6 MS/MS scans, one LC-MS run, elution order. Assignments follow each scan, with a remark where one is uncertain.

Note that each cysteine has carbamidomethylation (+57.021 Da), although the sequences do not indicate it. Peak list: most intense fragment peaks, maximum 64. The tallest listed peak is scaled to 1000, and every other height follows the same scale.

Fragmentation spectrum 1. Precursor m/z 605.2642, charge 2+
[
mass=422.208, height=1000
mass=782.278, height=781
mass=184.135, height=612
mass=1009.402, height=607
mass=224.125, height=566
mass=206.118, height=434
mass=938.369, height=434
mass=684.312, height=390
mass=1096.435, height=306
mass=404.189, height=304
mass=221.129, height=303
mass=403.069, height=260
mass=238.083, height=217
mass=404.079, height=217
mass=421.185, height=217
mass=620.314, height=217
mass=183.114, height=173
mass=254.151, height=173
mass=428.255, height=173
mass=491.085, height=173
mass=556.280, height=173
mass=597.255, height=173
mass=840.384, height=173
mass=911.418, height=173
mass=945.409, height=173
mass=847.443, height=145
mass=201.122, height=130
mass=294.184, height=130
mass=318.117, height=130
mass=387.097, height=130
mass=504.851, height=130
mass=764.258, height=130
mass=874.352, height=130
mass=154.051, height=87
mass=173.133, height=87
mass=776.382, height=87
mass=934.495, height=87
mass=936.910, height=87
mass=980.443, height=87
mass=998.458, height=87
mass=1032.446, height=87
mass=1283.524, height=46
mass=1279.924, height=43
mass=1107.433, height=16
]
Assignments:
782.278  y6
1009.402  y9
938.369  y8
684.312  y6-H3PO4
1096.435  y10
183.114  b2-H2O
254.151  b3-H2O
428.255  b5
556.280  precursor-H3PO4++
840.384  y8-H3PO4
911.418  y9-H3PO4
945.409  y9-CH4SO
201.122  b2
294.184  y2
764.258  y6-H2O
998.458  y10-H3PO4
Peptide matches:
1. ISAGVSSM[Oxidation]S[Phospho]FK (confidence 0.80)
2. ISAGVSS[Phospho]M[Oxidation]SFK (confidence 0.15)
3. ISAGVS[Phospho]SM[Oxidation]SFK (confidence 0.05)
The peaks do not settle the modification site.

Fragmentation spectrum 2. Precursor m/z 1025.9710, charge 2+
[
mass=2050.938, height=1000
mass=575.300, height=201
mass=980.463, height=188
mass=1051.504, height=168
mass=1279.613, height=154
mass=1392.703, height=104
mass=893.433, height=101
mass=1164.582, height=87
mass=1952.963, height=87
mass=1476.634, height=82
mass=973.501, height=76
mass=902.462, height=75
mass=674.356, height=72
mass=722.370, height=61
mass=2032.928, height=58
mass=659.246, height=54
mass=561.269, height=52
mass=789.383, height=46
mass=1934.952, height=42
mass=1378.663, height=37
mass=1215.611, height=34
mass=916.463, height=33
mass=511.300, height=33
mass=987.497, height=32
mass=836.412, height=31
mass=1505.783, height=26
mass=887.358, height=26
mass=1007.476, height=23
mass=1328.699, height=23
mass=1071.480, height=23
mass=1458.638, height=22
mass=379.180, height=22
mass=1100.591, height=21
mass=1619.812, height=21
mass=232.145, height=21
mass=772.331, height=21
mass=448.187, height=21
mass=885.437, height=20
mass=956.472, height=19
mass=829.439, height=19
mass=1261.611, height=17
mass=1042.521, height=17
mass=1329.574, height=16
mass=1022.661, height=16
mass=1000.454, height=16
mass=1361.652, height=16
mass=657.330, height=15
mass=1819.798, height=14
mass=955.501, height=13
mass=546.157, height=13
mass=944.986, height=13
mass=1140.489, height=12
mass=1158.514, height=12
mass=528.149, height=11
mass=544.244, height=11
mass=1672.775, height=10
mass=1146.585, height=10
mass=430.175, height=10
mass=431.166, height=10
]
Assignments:
2050.938  precursor
575.300  y5
980.463  y9
1051.504  y10
1279.613  y12
1392.703  y13
893.433  y8
1164.582  y11
1476.634  b13
973.501  b9-H3PO4
902.462  b8-H3PO4
674.356  b6-H3PO4
722.370  y6
659.246  b5
561.269  b5-H3PO4
789.383  b7-H3PO4
1378.663  b13-H3PO4
1215.611  y12-CH4SO
916.463  y9-CH4SO
511.300  y5-CH4SO
836.412  y7
1505.783  y14
887.358  b7
1328.699  y13-CH4SO
1071.480  b9
1458.638  b13-H2O
379.180  y3
1100.591  y11-CH4SO
1619.812  y15
232.145  y2
772.331  b6
448.187  b4-H3PO4
829.439  y8-CH4SO
1261.611  y12-H2O
1329.574  b12
1000.454  b8
1819.798  b16
546.157  b4
1140.489  b10-H2O
1158.514  b10
528.149  b4-H2O
1672.775  b15
1146.585  y11-H2O
Peptide matches:
1. S[Phospho]YTNLLDLASGNFPVM[Oxidation]GR (confidence 0.85)
2. SYT[Phospho]NLLDLASGNFPVM[Oxidation]GR (confidence 0.15)
The peaks do not settle the modification site.
Monoisotopic mass: 2049.9231 Da
Matched intensity: 88%

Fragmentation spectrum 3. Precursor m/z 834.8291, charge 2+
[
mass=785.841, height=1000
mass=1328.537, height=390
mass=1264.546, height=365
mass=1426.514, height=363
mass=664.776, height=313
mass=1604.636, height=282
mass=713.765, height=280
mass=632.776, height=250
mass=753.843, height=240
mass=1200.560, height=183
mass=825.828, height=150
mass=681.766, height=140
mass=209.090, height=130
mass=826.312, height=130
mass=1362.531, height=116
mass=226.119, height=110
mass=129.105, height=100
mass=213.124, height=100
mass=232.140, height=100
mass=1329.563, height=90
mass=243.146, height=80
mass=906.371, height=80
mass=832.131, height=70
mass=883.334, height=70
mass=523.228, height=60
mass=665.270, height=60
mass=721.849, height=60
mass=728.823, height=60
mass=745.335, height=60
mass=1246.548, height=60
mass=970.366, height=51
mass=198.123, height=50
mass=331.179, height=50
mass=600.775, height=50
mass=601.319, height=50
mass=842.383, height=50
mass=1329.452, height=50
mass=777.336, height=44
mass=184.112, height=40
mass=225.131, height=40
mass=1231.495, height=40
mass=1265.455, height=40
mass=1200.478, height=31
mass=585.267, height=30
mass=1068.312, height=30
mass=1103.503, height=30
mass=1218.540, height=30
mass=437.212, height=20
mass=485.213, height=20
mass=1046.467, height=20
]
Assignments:
785.841  precursor-H3PO4++
1328.537  y14-H3PO4
1426.514  y14
664.776  y14-H3PO4++
713.765  y14++
825.828  precursor-H2O++
681.766  y14-CH4SO++
826.312  precursor-NH3++
226.119  b2-NH3
232.140  y2
243.146  b2
883.334  y9-H3PO4
523.228  y5
728.823  y15-H3PO4++
970.366  y10-H3PO4
601.319  b6
1329.452  y13
225.131  b2-H2O
1231.495  y13-H3PO4
1265.455  y13-CH4SO
437.212  b5-NH3
Peptide matches:
1. NKPGGFSSM[Oxidation]GS[Phospho]M[Oxidation]GSGR (confidence 0.45)
2. NKPGGFSS[Phospho]M[Oxidation]GSM[Oxidation]GSGR (confidence 0.30)
3. NKPGGFS[Phospho]SM[Oxidation]GSM[Oxidation]GSGR (confidence 0.10)
4. NKPGGFSSM[Oxidation]GSM[Oxidation]GS[Phospho]GR (confidence 0.05)
The peaks do not settle the modification site.

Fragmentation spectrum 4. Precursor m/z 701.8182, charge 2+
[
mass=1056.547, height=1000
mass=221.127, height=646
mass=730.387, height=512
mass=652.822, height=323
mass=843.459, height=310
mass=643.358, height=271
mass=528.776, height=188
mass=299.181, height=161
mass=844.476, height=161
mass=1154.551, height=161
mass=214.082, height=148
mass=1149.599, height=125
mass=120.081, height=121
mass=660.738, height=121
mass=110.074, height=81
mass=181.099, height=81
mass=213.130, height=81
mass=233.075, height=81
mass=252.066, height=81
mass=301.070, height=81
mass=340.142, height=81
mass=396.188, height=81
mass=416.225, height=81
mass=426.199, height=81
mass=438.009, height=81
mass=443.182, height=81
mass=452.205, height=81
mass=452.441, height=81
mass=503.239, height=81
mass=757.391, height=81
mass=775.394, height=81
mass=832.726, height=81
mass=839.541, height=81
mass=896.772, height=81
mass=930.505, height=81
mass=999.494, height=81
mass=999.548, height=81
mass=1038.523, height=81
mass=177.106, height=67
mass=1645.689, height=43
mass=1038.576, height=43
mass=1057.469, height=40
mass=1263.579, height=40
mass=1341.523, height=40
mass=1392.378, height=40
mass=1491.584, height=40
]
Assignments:
1056.547  y11-H3PO4
221.127  a2
730.387  y7
843.459  y8
643.358  y6
528.776  y11-H3PO4++
120.081  imm(F)
416.225  y4
775.394  b8-H3PO4
930.505  y9
Peptide matches:
1. TFGS[Phospho]SLSLNSGPR (confidence 0.98)
Monoisotopic mass: 1401.6290 Da
Matched intensity: 50%

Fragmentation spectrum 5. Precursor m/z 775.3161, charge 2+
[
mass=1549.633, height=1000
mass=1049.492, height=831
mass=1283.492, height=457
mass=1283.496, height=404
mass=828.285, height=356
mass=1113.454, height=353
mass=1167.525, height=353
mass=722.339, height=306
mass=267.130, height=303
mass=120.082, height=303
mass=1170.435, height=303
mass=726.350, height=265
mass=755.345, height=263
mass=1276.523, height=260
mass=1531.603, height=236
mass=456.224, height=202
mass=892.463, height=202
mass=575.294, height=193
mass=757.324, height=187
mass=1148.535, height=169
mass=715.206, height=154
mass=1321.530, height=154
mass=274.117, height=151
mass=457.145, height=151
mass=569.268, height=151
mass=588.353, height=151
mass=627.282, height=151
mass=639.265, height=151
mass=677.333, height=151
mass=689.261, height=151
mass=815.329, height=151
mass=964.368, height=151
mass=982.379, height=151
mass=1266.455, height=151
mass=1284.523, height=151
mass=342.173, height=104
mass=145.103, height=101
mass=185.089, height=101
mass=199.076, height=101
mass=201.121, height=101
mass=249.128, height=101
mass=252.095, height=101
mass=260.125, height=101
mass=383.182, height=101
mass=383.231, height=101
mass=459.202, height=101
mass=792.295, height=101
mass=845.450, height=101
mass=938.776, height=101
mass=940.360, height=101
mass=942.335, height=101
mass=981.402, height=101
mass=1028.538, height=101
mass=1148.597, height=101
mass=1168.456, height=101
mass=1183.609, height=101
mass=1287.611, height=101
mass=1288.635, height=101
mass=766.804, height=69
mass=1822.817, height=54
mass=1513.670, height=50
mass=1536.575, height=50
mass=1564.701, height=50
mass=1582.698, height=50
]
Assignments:
1549.633  precursor
1283.496  b11
828.285  b7
722.339  y6
267.130  y2
120.082  imm(F)
1170.435  b10
456.224  internal INNN
715.206  b6
1266.455  b11-NH3
249.128  y2-H2O
942.335  b8
766.804  precursor-NH3++
Peptide matches:
1. TSS[Phospho]PM[Oxidation]DINNNLFT (confidence 0.65)
2. TS[Phospho]SPM[Oxidation]DINNNLFT (confidence 0.15)
3. T[Phospho]SSPM[Oxidation]DINNNLFT (confidence 0.10)
The peaks do not settle the modification site.

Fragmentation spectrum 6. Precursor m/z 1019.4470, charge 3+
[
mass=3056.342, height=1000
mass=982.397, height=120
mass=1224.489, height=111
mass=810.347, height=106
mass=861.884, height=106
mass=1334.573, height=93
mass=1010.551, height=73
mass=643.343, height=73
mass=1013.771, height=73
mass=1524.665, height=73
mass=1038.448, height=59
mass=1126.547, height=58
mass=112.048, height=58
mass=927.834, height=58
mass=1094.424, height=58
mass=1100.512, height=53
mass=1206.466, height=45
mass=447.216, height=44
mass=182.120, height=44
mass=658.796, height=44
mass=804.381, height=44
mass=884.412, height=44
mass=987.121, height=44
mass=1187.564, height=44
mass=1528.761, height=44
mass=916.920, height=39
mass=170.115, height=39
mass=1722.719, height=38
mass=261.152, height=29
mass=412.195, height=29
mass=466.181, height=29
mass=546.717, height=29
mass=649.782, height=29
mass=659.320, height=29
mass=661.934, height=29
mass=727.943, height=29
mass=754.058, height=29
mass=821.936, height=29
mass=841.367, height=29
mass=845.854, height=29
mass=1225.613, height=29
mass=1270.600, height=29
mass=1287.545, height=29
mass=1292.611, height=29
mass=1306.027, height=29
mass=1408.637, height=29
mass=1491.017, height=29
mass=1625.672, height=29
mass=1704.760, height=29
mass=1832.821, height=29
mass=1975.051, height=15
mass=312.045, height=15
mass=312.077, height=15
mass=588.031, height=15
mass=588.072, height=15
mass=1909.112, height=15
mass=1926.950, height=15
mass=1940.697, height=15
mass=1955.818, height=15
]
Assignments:
982.397  y10
1224.489  y12
810.347  y8
861.884  y17++
1334.573  b13
643.343  y7
1013.771  precursor-NH3+++
1100.512  b11
1206.466  y12-H2O
447.216  y5
658.796  b13-H2O++
884.412  y10-H3PO4
1187.564  b12
916.920  b18++
1722.719  y17
261.152  y3
412.195  b8-H2O++
546.717  y11-H2O++
1625.672  y16
1832.821  b18
Peptide matches:
1. VSEGKPNEASTSM[Oxidation]PTSNVNQGDS[Phospho]PVADGGK (confidence 0.90)
Monoisotopic mass: 3055.3078 Da
Matched intensity: 34%

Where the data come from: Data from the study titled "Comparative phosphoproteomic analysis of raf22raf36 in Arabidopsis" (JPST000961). Source species: Arabidopsis thaliana. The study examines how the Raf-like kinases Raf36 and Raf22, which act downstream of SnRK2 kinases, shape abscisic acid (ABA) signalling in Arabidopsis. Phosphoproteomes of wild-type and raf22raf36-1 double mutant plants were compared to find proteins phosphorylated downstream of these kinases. Digestion protease: trypsin. Tandem mass spectra were obtained on TripleTOF 5600.